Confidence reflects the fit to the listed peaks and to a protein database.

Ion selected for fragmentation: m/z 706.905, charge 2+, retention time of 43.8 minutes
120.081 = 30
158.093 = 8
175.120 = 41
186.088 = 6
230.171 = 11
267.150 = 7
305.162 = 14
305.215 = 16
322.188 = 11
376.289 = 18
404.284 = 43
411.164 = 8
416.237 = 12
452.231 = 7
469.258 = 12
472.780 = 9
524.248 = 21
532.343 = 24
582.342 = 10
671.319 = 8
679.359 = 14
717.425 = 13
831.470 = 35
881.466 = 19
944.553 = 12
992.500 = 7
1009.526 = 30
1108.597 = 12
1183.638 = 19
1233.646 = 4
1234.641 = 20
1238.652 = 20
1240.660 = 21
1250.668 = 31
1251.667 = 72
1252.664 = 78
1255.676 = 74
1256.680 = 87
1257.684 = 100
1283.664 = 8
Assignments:
y1	175.120
y2	322.188
y3	469.258
y4	582.342
y7	881.466
y8	1009.526
b1	404.284
b2	532.343
b4	717.425
b5	831.470
b6	944.553
y1-NH3	158.093
y2-NH3	305.162
y3-NH3	452.231
y5-NH3	679.359
y8-NH3	992.500
a1	376.289
immonium F	120.081
whole tag	305.215
First choice: (tmtpro)-VQGQNLFFR
P(correct): 0.99
PTMs: a TMTpro tag on the N-terminus
Formula: C59[13C]7H102N16[15N]2O16
Explained intensity: 37%
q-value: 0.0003
Protein's organism: Mus musculus
Order taken from the database: G3-Q4

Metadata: Source species: Mus musculus. The study examines how protein solubility (the insoluble proteome) changes in mouse white adipose tissue with aging. Soluble and insoluble tissue fractions were labeled with 18-plex TMT, pooled into one mix, and analyzed as a series of basic pH reverse phase fractions. Sample conditions: run type: fraction series; material: white adipose tissue; fraction: basic pH reverse phase fraction 40. Protease: trypsin. Acquisition: HCD on Q Exactive HF.